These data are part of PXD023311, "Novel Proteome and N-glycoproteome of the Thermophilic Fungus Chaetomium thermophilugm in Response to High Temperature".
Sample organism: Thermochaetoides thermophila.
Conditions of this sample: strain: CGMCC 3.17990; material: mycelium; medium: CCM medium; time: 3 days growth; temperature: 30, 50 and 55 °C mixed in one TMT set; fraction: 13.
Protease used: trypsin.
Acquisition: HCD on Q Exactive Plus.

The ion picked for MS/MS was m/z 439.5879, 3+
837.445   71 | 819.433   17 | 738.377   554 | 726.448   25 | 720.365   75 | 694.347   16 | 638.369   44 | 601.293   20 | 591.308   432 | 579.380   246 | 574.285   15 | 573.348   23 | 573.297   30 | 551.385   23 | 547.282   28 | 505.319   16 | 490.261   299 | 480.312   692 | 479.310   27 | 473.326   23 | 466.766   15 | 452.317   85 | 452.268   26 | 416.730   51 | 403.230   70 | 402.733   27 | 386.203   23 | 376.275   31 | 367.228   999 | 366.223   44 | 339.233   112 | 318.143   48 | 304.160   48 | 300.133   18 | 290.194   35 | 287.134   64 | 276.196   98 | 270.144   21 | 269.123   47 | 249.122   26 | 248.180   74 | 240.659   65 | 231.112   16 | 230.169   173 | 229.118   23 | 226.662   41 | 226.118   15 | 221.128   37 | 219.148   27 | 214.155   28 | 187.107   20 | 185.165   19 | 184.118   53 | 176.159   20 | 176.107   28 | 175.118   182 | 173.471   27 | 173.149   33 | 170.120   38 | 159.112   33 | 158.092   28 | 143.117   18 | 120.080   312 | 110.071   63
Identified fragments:
175.12 → y1
304.16 → y2
403.23 → y3
490.26 → y4
591.31 → y5
738.38 → y6
837.45 → y7
367.23 → b1
184.12 → b1^2
480.31 → b2
240.66 → b2^2
579.38 → b3
290.19 → b3^2
726.45 → b4
158.09 → y1-NH3
287.13 → y2-NH3
386.20 → y3-NH3
573.30 → y5-H2O
574.29 → y5-NH3
720.37 → y6-H2O
819.43 → y7-H2O
466.77 → y8-H2O^2
339.23 → a1
452.32 → a2
551.39 → a3
159.11 → SV-CO internal
187.11 → SV internal
221.13 → FT-CO internal
229.12 → VE internal
231.11 → FT-H2O internal
249.12 → FT internal
110.07 → Imm-H
120.08 → Imm-F
230.17 → whole tag
Sequences that fit: {"(+229.16)-HIVFTSVER": 0.99}
Modifications: a TMT 6/10/11-plex tag on the N-terminus | Calculated mass: 1315.7451 Da | Precursor mass error: -2.5 ppm | Explained intensity: 84% | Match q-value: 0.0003 | Order not shown by the fragments: none